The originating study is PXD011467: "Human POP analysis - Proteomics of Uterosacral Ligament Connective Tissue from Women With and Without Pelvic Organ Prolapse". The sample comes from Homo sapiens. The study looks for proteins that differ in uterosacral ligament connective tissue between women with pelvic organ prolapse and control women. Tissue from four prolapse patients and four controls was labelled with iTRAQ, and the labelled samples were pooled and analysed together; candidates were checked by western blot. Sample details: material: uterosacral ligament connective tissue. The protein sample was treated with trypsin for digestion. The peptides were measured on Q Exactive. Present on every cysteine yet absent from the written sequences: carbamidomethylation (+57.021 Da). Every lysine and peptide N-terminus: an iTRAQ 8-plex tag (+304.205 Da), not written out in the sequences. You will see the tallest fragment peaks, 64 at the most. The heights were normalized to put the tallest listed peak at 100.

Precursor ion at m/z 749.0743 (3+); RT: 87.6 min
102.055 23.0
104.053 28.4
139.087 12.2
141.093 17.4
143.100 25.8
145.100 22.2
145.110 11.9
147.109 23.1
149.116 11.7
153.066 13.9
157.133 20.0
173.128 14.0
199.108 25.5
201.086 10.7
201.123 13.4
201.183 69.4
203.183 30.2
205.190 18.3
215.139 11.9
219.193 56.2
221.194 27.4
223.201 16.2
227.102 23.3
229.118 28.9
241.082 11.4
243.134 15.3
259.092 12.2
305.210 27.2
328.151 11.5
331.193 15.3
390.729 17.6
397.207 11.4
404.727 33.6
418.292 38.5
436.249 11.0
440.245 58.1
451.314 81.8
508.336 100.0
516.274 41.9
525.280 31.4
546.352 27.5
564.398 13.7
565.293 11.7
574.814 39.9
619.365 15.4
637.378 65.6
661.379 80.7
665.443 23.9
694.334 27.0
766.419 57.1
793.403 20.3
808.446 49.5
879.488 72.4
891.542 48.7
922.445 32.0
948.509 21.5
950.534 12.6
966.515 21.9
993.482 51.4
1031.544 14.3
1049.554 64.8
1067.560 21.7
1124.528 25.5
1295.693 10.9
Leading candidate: LQDFASTVEALEEGK - 0.99
Modifications: only the fixed ones | Chemical formula: C85[13C]14H161N23[15N]2O33 | Calculated monoisotopic mass: 2244.2099 Da | Explained intensity: 41% | Cleavages seen: 12 of 14 | Protein match: Myosin-11 (MYH11, P35749) | Species: Homo sapiens
Fragment matches:
y1: 451.31
y2: 508.34
y3: 637.38
y4: 766.42
y6: 950.53
b1: 418.29
b2: 546.35
b3: 661.38
b4: 808.45
b5: 879.49
b6: 966.52
b7: 1067.56
y3-H2O: 619.37
b6-H2O: 948.51
b7-H2O: 1049.55
imm E: 102.06
whole tag: 305.21